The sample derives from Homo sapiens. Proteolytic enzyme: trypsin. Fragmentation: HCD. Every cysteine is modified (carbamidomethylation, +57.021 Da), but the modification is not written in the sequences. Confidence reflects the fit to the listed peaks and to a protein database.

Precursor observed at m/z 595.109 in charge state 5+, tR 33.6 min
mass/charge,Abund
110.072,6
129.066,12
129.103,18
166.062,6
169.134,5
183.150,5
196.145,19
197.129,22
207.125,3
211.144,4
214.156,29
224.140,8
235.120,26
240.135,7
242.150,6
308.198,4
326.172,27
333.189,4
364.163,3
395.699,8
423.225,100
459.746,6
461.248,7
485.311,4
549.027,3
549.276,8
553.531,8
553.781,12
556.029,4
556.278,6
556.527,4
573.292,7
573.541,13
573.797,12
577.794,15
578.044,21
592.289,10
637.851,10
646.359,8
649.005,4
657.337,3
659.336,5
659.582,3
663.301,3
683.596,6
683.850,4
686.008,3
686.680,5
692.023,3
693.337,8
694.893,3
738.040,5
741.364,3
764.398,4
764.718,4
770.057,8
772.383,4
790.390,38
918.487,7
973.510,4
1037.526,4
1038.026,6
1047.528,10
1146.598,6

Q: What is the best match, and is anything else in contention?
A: QIPPLDPHENGNNGTIKVEKPTMQASR (confidence 99%)

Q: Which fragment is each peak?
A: 110.072 immonium H, 214.156 a2, 224.140 b2-H2O, 242.150 b2, 308.198 internal IPP, 326.172 internal PLD, 333.189 y3, 364.163 internal PHE, 395.699 y7^2, 423.225 internal PPLD, 459.746 y8^2, 461.248 y4, 485.311 internal KVEK, 573.797 y10^2, 592.289 y5, 637.851 y11^2, 646.359 b6-H2O, 649.005 y18^3, 657.337 internal PPLDPH, 692.023 y19^3, 693.337 y6, 770.057 y21^3, 772.383 y7-H2O, 790.390 y7, 918.487 y8, 1037.526 y19^2, 1038.026 y19^2 isotope, 1047.528 y9, 1146.598 y10

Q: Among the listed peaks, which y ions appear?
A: y3, y4, y5, y6, y7, y8, y9, y10, y11, y18, y19 and y21.

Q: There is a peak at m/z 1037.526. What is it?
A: The annotation at m/z 1037.526 is y19^2, which stands for the last 19 residues (ENGNNGTIKVEKPTMQASR), charge 2+.

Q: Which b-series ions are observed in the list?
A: b2.

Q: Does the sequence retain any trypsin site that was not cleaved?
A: 1 missed, following K17.